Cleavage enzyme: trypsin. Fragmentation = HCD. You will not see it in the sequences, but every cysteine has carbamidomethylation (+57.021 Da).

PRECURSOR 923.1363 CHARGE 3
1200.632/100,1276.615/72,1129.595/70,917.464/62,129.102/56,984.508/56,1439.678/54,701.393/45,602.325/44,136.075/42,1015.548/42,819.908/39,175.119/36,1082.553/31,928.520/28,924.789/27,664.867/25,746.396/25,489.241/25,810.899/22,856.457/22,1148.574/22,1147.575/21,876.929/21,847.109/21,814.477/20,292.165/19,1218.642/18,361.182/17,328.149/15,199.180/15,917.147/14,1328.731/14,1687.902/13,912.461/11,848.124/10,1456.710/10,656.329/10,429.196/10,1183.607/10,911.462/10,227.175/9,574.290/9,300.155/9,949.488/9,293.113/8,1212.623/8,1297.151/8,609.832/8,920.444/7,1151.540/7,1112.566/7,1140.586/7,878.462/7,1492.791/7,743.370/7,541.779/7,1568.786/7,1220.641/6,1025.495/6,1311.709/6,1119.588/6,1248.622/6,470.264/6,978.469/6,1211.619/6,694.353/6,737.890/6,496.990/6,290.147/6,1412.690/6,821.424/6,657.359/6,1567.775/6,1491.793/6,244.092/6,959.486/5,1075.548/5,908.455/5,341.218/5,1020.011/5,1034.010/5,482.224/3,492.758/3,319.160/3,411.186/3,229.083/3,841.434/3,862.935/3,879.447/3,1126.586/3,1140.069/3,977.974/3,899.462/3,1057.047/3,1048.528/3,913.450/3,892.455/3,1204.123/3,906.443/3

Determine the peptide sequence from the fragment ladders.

A precursor at m/z 923.1363 with charge 3+ means a neutral mass of 2766.387 Da.

y ions in order from the C-terminus, measured from water plus a proton (19.018):
y1 175.119: +156.101 = R
y2 290.147: +115.028 = D
y3 361.182: +71.035 = A
y4 489.241: +128.059 = Q
y5 602.325: +113.084 = L/I
y6 701.393: +99.068 = V
y7 814.477: +113.084 = L/I
y8 928.520: +114.043 = N
y9 1015.548: +87.028 = S
y10 1129.595: +114.047 = N
y11 1200.632: +71.037 = A
y12 1328.731: +128.099 = K
y13 1491.793: +163.062 = Y
From the last y ion to the intact peptide (MH+): 1275.60 = unidentified residues

b ions: N-terminus first, starting mass one proton (1.007):
b2 229.083: +228.076 = perhaps M + P, or N + N (order unknown)
b3 328.149: +99.066 = V
b4 429.196: +101.047 = T
b6 656.329: +227.133 = perhaps A + R, or L/I + N, or Q + V (order unknown)
b7 743.370: +87.041 = S
b8 856.457: +113.087 = L/I
b9 984.508: +128.051 = Q
b10 1147.575: +163.067 = Y
b11 1276.615: +129.040 = E
b12 1439.678: +163.063 = Y
b13 1567.775: +128.097 = K

These steps get as far as <gap 228.076>VT<gap 227.133>SLQYEYKANSNLVLQADR, leaving the gaps open. Read L as L or I.

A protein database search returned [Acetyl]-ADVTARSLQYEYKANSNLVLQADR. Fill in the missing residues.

Gap 228.076 -> [Acetyl]-AD (228.075)
Gap 227.133 -> AR (227.138)
Calculated mass 2766.394 Da; observed 2766.387 Da.

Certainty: 99%
Fragment ions:
* 136.08 = imm Y
* 175.12 = y1
* 229.08 = b2
* 290.15 = y2
* 292.17 = int(YK)
* 293.11 = int(YE)
* 300.16 = a3
* 328.15 = b3
* 341.22 = int(VLQ)
* 361.18 = y3
* 411.19 = b4-H2O
* 429.20 = b4
* 482.22 = b5-H2O
* 489.24 = y4
* 492.76 = b9^2
* 574.29 = b10^2
* 602.33 = y5
* 656.33 = b6
* 664.87 = y12^2
* 701.39 = y6
* 737.89 = y13-NH3^2
* 743.37 = b7
* 746.40 = y13^2
* 810.90 = b14-H2O^2
* 814.48 = y7
* 819.91 = b14^2
* 847.11 = y22^3
* 856.46 = b8
* 876.93 = b15^2
* 892.46 = y15^2
* 917.46 = parent-NH3^3
* 920.44 = b16^2
* 928.52 = y8
* 984.51 = b9
* 1015.55 = y9
* 1025.50 = b18-NH3^2
* 1034.01 = b18^2
* 1112.57 = y10-NH3
* 1129.60 = y10
* 1147.58 = b10
* 1148.57 = b10 iso1
* 1183.61 = y11-NH3
* 1200.63 = y11
* 1204.12 = b21^2
* 1211.62 = y21-H2O^2
* 1220.64 = y21^2
* 1248.62 = a11
* 1276.62 = b11
* 1297.15 = b23^2
* 1311.71 = y12-NH3
* 1328.73 = y12
* 1439.68 = b12
* 1491.79 = y13
* 1492.79 = y13 iso1
* 1567.78 = b13
* 1568.79 = b13 iso1